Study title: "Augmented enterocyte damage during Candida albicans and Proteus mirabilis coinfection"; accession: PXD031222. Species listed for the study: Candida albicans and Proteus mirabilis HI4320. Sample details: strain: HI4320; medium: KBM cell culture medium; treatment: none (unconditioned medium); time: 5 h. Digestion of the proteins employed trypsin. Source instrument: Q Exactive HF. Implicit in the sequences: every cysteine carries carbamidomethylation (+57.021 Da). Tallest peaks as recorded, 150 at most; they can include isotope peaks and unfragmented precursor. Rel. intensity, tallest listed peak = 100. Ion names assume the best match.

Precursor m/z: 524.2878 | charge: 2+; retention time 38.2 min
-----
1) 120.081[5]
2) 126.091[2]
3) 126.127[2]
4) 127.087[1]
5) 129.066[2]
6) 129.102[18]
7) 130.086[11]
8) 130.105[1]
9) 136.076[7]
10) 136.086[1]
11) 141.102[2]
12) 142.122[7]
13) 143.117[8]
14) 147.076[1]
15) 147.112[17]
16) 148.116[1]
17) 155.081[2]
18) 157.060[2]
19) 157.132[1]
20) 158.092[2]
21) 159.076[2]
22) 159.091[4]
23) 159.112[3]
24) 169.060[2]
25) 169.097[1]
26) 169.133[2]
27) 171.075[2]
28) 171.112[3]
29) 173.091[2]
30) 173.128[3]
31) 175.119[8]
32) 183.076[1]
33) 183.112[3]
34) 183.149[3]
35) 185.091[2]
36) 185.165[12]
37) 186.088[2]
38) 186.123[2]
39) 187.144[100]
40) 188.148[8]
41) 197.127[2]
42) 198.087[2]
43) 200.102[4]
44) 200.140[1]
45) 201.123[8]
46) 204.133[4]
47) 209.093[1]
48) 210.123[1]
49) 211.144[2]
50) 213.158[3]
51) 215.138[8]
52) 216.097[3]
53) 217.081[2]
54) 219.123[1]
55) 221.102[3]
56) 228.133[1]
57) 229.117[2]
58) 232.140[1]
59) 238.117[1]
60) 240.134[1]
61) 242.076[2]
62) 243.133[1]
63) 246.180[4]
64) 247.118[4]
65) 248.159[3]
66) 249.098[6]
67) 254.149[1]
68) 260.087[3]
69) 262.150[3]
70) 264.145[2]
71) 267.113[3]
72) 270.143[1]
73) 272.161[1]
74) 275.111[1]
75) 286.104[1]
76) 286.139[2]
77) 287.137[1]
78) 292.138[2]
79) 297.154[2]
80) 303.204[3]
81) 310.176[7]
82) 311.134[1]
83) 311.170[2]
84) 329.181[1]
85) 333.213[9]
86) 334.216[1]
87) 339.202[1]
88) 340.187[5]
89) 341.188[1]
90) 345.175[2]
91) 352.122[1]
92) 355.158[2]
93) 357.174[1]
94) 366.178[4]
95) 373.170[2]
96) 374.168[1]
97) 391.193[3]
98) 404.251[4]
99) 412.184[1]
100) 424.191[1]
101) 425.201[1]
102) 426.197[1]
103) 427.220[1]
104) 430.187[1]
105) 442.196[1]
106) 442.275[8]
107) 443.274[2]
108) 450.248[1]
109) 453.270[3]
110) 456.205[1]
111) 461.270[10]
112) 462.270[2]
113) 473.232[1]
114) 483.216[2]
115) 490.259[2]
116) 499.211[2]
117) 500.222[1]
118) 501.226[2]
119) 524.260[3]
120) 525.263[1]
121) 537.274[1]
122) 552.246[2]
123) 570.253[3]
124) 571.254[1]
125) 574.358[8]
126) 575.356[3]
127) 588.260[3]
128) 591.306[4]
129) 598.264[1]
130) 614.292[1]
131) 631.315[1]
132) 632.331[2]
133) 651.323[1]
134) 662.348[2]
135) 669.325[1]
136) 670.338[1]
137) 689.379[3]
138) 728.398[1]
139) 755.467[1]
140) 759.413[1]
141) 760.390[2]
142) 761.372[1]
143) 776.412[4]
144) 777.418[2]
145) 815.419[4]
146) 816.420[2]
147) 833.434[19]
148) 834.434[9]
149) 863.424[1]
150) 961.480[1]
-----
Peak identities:
y1	147.11
y2	246.18
y3	333.21
y4	404.25
y5	461.27
y6	574.36
y7	689.38
y8	776.41
y9	833.43
b2	215.14
b3	272.16
y1-H2O	129.10
y1-NH3	130.09
y9-H2O	815.42
b2-H2O	197.13
b3-H2O	254.15
b5-H2O	456.21
a2	187.14
internal-GA	129.07
internal-LG-CO	143.12
internal-AS	159.08
internal-LG	171.11
internal-GAS-H2O	198.09
internal-DL-CO	201.12
internal-GAS	216.10
internal-DL	229.12
internal-GSD-H2O	242.08
internal-GSD	260.09
internal-DLG	286.14
internal-LGAS	329.18
internal-DLGA	357.17
internal-LGSD	373.17
y1-H2O isotope	130.11
y1 isotope	148.12
a2 isotope	188.15
y3 isotope	334.22
y5 isotope	462.27
y6 isotope	575.36
y8 isotope	777.42
y9-H2O isotope	816.42
y9 isotope	834.43
Call: TLGSDLGASVK
ID confidence: firm, 99%
Modified residues: none
Molecular formula: C44H78N12O17
Monoisotopic mass: 1046.5608 Da
Precursor mass error: +0.2 ppm
Explained intensity: 54%
Cleavages seen: 9 of 10
Protein match: Sec-independent protein translocase protein TatA (tatA, B4EWD2)
Order taken from the database: T1-L2